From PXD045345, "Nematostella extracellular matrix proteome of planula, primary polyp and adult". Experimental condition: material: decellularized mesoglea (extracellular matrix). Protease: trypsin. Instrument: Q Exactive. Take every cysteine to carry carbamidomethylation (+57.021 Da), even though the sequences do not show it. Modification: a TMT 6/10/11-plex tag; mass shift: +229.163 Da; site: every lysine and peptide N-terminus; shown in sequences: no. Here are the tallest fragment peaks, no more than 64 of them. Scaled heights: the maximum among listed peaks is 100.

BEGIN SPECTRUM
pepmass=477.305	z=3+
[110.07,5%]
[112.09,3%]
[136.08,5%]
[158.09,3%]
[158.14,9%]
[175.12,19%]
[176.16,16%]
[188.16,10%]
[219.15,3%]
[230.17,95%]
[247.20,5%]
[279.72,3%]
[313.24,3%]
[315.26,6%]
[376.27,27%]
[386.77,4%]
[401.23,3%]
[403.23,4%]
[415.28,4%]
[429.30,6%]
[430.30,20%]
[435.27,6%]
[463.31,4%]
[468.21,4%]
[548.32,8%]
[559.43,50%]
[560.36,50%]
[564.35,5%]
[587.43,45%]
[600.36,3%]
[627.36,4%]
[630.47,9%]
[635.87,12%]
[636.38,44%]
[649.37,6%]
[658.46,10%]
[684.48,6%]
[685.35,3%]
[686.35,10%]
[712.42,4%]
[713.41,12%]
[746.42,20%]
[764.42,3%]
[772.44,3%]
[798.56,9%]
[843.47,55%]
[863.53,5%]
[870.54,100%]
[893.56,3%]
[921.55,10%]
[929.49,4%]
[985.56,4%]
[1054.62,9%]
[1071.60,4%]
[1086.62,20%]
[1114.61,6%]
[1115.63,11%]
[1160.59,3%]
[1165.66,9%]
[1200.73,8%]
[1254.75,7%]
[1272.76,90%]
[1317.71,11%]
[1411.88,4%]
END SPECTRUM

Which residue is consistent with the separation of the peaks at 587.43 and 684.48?
Spacing 97.05 -> proline (P), residue mass 97.05.

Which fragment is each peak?
376.27 y1, 548.32 y3, 649.37 y4, 746.42 y5, 843.47 y6, 587.43 b1, 684.48 b2, 1054.62 b6, 559.43 a1, 468.21 internal-PPTGD, 230.17 cleaved tag

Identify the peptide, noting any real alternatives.
1. KPPTGDK 98%

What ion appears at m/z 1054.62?
mz=1054.62; ion=b6; description=the first 6 residues (KPPTGD), charge 1+

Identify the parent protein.
MACPF domain-containing protein (NEMVEDRAFT_v1g115372, A7SEK6), residues 496 to 502.

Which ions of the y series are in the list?
y1, y3, y4, y5 and y6.

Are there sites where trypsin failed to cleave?
Missed cleavages: none.